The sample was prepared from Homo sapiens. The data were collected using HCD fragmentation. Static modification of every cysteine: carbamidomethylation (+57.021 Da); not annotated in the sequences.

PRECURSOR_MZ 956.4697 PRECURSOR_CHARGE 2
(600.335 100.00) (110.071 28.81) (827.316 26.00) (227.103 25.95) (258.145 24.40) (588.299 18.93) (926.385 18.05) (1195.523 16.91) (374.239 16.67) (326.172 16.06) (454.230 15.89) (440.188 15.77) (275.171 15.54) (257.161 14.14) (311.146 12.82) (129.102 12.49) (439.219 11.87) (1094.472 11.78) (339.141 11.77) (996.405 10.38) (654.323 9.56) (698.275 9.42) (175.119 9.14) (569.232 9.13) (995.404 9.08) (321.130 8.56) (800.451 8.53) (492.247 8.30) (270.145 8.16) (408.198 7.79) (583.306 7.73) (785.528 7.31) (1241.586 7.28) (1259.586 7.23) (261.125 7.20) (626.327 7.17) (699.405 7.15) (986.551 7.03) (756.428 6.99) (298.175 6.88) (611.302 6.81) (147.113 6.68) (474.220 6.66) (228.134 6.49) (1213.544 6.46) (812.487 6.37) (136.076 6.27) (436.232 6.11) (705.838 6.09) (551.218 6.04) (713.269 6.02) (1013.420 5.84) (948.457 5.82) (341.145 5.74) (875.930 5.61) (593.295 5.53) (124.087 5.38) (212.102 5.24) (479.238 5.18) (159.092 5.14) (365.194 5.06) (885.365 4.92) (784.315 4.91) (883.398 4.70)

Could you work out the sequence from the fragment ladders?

With m/z 956.4697 and charge 2+, the precursor has a neutral mass of 1910.925 Da.

y ions in order from the C-terminus, measured from water plus a proton (19.018):
y1 147.113: +128.095 = K
y2 275.171: +128.058 = Q
y3 374.239: +99.068 = V
y5 600.335: +226.096 = a gap consistent with E + P
y6 699.405: +99.070 = V
y7 800.451: +101.046 = T
y9 986.551: +186.100 = a gap consistent with S + V
Interval from the last y ion to the full peptide (MH+): 925.38 = a stretch of undetermined residues

b-ion ladder, read starting at the N-terminus, from a single proton (1.007):
b ion 339.141: +338.134 = a stretch of undetermined residues
b ion 440.188: +101.047 = T
b ion 569.232: +129.044 = E
b ion 698.275: +129.043 = E
b ion 827.316: +129.041 = E
b ion 926.385: +99.069 = V
b ion 1013.420: +87.035 = S

The complement of y 800.451 lies 99.07 from b 1013.420: V

Partial sequence: [338.134 Da]TEEEVSVTV[226.096 Da]VQK.

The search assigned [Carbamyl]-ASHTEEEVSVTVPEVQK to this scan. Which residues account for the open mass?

[Carbamyl]-ASH weighs 338.134, for the gap of 338.134.
PE weighs 226.095, for the gap of 226.096.
The whole peptide comes to 1910.922 Da, against 1910.925 measured.

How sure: 0.99
Assigned peaks:
600.335 → y5
110.071 → Imm-H
827.316 → b7
227.103 → internal-PE
258.145 → y2-NH3
926.385 → b8
1195.523 → b11-H2O
374.239 → y3
326.172 → internal-VPE
454.230 → internal-PEVQ
440.188 → b4
275.171 → y2
257.161 → y2-H2O
311.146 → a3
129.102 → y1-H2O
1094.472 → b10-H2O
339.141 → b3
996.405 → b9-H2O iso1
698.275 → b6
569.232 → b5
995.404 → b9-H2O
321.130 → b3-H2O
800.451 → y7
583.306 → y5-NH3
699.405 → y6
986.551 → y9
298.175 → internal-TVP
147.113 → y1
228.134 → internal-VQ
551.218 → b5-H2O
1013.420 → b9